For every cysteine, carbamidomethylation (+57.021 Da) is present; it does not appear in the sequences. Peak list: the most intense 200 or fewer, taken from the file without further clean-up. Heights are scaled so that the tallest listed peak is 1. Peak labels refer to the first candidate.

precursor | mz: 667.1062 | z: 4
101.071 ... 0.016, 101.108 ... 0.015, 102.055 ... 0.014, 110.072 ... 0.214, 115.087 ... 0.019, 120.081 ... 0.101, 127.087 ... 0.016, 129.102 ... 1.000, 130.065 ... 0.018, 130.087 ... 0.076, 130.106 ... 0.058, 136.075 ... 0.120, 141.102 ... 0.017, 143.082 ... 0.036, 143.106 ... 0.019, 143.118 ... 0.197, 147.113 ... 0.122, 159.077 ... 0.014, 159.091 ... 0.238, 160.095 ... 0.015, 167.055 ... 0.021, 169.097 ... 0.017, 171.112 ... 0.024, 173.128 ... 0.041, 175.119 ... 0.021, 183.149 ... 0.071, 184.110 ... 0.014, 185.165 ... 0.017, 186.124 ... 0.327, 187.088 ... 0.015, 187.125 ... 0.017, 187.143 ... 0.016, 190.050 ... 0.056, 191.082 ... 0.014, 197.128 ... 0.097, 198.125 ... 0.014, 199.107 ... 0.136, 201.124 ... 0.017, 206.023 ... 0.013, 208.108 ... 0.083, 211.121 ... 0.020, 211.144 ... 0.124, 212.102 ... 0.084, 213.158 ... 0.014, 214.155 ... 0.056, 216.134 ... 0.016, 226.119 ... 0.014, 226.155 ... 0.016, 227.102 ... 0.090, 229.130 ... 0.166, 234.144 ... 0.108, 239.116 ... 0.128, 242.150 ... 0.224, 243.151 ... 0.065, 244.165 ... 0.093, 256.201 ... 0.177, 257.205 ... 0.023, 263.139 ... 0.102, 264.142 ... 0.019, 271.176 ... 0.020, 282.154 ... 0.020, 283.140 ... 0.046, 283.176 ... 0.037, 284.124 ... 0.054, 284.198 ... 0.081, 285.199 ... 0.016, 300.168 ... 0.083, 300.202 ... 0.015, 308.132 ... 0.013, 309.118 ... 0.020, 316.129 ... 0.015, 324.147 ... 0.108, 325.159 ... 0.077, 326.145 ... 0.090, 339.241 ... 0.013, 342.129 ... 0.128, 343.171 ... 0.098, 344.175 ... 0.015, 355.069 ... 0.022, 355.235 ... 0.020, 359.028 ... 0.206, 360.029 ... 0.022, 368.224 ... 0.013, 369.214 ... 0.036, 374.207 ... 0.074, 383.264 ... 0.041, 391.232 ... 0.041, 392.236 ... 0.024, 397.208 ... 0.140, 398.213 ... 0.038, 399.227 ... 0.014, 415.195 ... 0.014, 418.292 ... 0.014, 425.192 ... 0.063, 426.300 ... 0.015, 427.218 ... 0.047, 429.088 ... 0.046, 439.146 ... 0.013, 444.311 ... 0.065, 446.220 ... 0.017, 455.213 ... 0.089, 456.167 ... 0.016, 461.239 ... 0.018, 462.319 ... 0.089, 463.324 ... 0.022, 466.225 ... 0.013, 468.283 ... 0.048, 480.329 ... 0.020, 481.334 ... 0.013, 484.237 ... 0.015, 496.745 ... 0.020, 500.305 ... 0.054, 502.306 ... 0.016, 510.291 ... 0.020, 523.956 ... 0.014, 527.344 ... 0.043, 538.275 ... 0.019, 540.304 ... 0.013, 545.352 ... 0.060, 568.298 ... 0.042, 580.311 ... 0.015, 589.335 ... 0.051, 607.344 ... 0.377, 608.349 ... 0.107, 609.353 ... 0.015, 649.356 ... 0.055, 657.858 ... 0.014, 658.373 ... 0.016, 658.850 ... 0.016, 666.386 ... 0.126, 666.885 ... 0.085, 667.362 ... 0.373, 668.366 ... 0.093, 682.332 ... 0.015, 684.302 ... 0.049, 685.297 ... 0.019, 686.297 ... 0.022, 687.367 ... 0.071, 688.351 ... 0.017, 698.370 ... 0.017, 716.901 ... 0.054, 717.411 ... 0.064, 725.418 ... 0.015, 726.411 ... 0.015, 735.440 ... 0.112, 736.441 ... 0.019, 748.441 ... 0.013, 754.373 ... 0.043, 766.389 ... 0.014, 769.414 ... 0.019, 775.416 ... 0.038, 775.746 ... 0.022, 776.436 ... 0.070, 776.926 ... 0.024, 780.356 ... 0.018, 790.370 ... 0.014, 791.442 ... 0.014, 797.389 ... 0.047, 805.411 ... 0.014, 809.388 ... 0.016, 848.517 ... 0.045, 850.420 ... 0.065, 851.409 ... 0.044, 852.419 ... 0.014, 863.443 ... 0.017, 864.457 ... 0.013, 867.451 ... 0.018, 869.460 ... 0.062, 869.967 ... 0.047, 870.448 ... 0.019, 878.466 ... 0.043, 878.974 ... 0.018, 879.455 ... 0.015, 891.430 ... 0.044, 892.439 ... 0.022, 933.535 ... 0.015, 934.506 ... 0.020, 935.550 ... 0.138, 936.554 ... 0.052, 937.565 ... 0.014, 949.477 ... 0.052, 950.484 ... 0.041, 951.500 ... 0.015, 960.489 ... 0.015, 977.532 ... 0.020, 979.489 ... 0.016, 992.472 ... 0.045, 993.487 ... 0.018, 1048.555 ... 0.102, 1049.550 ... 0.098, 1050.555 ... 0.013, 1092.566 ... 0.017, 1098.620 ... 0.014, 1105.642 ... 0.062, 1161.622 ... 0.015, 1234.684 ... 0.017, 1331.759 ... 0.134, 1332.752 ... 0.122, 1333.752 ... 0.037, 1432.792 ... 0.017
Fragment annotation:
y1	147.11
y2	234.14
y3	397.21
y3++	199.11
y4	510.29
y5	607.34
y6	735.44
y6++	368.22
y7	848.52
y8	935.55
y8++	468.28
y10	1105.64
y11	1234.68
y12	1331.76
y13	1432.79
y13++	716.90
y14+++	523.96
y15++	878.47
b2	229.13
b3	343.17
b6	684.30
b7	797.39
b14++	809.39
y1-H2O	129.10
y1-NH3	130.09
y2-H2O	216.13
y5-H2O	589.34
y12-NH3++	657.86
y14-H2O++	776.44
y14-NH3++	776.93
y15-H2O++	869.46
b2-H2O	211.12
b2-NH3	212.10
b3-H2O	325.16
b3-NH3	326.15
b7-NH3	780.36
PEG internal	284.12
IKP internal	339.24
PED internal	342.13
PLY internal	374.21
WHT internal	425.19
PEDL internal	455.21
PLYS internal	461.24
PEGIS internal	484.24
IWHT internal	538.28
PEDLI internal	568.30
PEDLIW internal	754.37
immonium K	101.11
immonium E	102.06
immonium H	110.07
immonium Y	136.08
immonium W	159.09
y1-H2O isotope	130.11
immonium W isotope	160.10
b3 isotope	344.18
y3 isotope	398.21
y5 isotope	608.35
y5 2nd isotope	609.35
y6 isotope	736.44
y15-H2O++ isotope	869.97
y15++ isotope	878.97
y8 isotope	936.55
y8 2nd isotope	937.57
y12 isotope	1332.75
y12 2nd isotope	1333.75
Assignment: [+43.0058]-GKNPEDLIWHTPEGISIKPLYSK (confidence 0.99)
Mass error: +1.7 ppm; Matched intensity: 47%; Organism: Homo sapiens

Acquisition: The biological material was derived from Homo sapiens. Sample details: material: liver tissue; method: LC-MS/MS, Q Exactive HF. Digest: trypsin. Dissociation method: HCD.